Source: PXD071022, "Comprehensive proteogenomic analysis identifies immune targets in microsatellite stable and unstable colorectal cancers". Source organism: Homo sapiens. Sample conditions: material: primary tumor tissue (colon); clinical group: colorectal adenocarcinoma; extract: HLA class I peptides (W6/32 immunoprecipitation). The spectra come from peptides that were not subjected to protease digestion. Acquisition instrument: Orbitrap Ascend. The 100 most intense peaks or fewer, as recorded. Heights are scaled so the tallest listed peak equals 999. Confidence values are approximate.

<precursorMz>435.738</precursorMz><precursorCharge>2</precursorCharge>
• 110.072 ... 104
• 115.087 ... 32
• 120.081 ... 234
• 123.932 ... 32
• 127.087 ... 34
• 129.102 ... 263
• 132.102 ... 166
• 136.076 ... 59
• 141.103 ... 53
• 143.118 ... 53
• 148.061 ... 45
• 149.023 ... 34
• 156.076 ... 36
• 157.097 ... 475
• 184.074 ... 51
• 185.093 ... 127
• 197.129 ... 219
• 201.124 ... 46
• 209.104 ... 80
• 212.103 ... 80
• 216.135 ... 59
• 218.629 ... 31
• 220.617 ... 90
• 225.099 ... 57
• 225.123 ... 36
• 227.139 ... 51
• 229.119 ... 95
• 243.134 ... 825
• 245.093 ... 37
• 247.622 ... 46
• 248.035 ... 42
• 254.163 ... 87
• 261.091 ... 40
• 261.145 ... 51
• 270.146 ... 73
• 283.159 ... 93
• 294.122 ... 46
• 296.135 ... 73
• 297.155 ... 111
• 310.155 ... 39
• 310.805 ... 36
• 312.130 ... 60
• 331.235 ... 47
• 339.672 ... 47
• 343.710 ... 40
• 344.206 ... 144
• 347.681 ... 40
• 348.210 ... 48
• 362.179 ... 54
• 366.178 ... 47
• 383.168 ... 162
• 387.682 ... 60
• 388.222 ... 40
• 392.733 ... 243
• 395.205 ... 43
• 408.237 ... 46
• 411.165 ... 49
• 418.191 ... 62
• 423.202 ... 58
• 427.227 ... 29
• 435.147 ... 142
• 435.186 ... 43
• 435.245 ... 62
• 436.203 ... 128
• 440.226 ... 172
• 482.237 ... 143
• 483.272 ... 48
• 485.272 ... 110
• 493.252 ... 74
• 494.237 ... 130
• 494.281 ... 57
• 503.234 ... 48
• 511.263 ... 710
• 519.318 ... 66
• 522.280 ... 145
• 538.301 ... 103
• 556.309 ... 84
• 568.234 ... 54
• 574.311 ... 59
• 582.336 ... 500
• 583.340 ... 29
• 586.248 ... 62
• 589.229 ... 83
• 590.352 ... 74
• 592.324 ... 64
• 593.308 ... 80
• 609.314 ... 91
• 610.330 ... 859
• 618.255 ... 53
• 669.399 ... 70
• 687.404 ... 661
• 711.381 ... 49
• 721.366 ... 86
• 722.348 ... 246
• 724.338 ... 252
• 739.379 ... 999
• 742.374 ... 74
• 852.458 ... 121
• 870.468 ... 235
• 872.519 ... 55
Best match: KSSHAVEL
Estimated confidence: high, 99%
Theoretical neutral mass: 869.4607 Da; Precursor neutral mass: 869.461 Da
Marked peaks: 110.072 [imm. H] | 132.102 [y1] | 201.124 [VE-CO internal] | 209.104 [HA internal] | 212.103 [b4-NH3++] | 216.135 [b2] | 220.617 [b4++] | 225.099 [SH internal] | 229.119 [VE internal] | 243.134 [y2-H2O] | 247.622 [b5-NH3++] | 261.145 [y2] | 294.122 [SSH-H2O internal] | 296.135 [SHA internal] | 297.155 [b6-NH3++] | 312.130 [SSH internal] | 383.168 [SSHA internal] | 395.205 [SHAV internal] | 423.202 [b4-NH3] | 427.227 [p-NH3++] | 440.226 [b4] | 493.252 [b5-H2O] | 494.237 [b5-NH3] | 511.263 [b5] | 582.336 [a6] | 583.340 [a6 13C] | 592.324 [b6-H2O] | 593.308 [b6-NH3] | 610.330 [b6] | 711.381 [a7] | 721.366 [b7-H2O] | 722.348 [b7-NH3] | 739.379 [b7] | 742.374 [y7] | 870.468 [p]